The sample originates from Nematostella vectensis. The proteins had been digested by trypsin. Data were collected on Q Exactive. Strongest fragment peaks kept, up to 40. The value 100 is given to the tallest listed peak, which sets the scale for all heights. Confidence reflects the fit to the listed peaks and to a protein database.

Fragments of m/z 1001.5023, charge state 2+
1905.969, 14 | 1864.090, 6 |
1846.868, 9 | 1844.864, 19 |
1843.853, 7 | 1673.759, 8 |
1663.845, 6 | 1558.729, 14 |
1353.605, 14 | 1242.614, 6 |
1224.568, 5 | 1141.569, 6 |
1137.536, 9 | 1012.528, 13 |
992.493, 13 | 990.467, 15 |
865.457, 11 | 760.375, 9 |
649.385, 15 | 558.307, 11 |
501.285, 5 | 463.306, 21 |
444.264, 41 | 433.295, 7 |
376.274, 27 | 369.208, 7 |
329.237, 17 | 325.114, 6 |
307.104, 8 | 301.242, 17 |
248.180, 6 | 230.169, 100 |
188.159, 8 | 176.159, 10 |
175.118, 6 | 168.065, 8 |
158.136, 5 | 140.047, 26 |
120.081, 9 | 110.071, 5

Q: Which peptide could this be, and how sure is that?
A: {"[TMT6plex]-VDGGW[Oxidation]TEFSEWSK[TMT6plex]": "high"}

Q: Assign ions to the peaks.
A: 120.081 imm(F) | 230.169 whole tag | 301.242 a1 | 329.237 b1 | 376.274 y1 | 444.264 b2 | 463.306 y2 | 501.285 b3 | 558.307 b4 | 649.385 y3 | 760.375 b5 | 865.457 y5 | 990.467 b7 | 992.493 parent-H2O(2+) | 1012.528 y6 | 1137.536 b8 | 1141.569 y7 | 1224.568 b9 | 1242.614 y8 | 1353.605 b10 | 1558.729 y11 | 1673.759 y12